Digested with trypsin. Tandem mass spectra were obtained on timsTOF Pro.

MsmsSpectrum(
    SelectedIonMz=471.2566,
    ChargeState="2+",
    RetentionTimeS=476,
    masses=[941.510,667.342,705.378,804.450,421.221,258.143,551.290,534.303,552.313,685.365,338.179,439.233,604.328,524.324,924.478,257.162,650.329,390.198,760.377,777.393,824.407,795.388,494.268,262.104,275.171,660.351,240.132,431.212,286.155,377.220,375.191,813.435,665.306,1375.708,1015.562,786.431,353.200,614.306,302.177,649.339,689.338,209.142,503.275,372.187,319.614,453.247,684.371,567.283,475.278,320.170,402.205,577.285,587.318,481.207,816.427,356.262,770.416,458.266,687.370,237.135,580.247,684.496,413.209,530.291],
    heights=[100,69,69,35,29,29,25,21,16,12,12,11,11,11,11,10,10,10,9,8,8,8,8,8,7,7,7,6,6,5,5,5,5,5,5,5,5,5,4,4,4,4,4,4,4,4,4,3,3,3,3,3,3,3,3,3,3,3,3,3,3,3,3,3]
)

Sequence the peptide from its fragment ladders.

The precursor, m/z 471.2566 with charge state 2+, has neutral mass 940.499 Da.

y series, C-terminal residue first, counted from water plus a proton (19.018):
y2 275.171: +256.153 = a gap (could be K + Q, in either order)
y3 390.198: +115.027 = D
y4 503.275: +113.077 = L/I
y5 604.328: +101.053 = T
y6 705.378: +101.050 = T
y7 804.450: +99.072 = V
Gap between the last y ion and the whole peptide (MH+): 137.06 = H

b series (read from the N-terminus; start 1.007, a proton):
b2 237.135: +236.128 = a gap (could be H + V, in either order)
b3 338.179: +101.044 = T
b4 439.233: +101.054 = T
b5 552.313: +113.080 = L/I
b6 667.342: +115.029 = D
b7 795.388: +128.046 = Q
MH+ less water exceeds the last b ion by 128.11, corresponding to K

The peptide comes out as HVTTIDQK, calculated mass 940.498 Da. Caveat: nothing in these steps tells L from I.

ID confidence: 99%
Peak labels: prec at 941.510, b6 at 667.342, y6 at 705.378, y7 at 804.450, b4-H2O at 421.221, y2-NH3 at 258.143, b5-H2O at 534.303, b5 at 552.313, b3 at 338.179, b4 at 439.233, y5 at 604.328, y2-H2O at 257.162, y3 at 390.198, b7-H2O at 777.393, b7 at 795.388, y2 at 275.171, int. TTID at 431.212, y7-H2O at 786.431, b6-H2O at 649.339, a2 at 209.142, y4 at 503.275, y3-H2O at 372.187, b3-H2O at 320.170, y6-H2O at 687.370, b2 at 237.135